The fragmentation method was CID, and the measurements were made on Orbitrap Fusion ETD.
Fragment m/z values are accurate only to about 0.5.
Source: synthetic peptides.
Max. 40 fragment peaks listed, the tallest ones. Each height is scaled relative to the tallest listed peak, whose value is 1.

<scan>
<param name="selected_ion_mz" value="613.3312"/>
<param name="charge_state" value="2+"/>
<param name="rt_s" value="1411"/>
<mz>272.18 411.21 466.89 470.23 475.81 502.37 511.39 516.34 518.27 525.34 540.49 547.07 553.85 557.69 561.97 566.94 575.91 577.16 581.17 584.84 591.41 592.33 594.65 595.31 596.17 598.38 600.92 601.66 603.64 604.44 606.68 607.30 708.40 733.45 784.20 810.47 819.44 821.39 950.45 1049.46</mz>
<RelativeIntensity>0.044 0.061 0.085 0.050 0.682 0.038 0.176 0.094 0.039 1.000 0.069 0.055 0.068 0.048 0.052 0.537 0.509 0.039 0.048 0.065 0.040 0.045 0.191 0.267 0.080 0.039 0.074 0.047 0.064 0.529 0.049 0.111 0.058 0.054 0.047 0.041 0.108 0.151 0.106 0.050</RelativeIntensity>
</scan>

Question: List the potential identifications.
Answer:
  ARELHTLEVTG - near certain, 99%

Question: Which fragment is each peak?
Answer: 525.34 = b9²⁺, 475.81 = b8²⁺, 566.94 = b10-H2O²⁺, 604.44 = precursor-H2O²⁺, 575.91 = b10²⁺, 821.39 = b7, 607.30 = b5, 950.45 = b8, 516.34 = b9-H2O²⁺, 466.89 = b8-H2O²⁺, 708.40 = b6, 1049.46 = b9, 470.23 = b4, 518.27 = y5

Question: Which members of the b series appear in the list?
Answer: b4, b5, b6, b7, b8, b9 and b10.

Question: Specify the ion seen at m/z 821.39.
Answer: The identity of the m/z 821.39 peak is b7: the first 7 residues (ARELHTL), charge 1+.

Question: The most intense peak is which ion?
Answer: The ion observed at m/z 525.34 is b9²⁺. It represents the first 9 residues (ARELHTLEV), charge 2+.

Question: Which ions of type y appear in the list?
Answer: y5.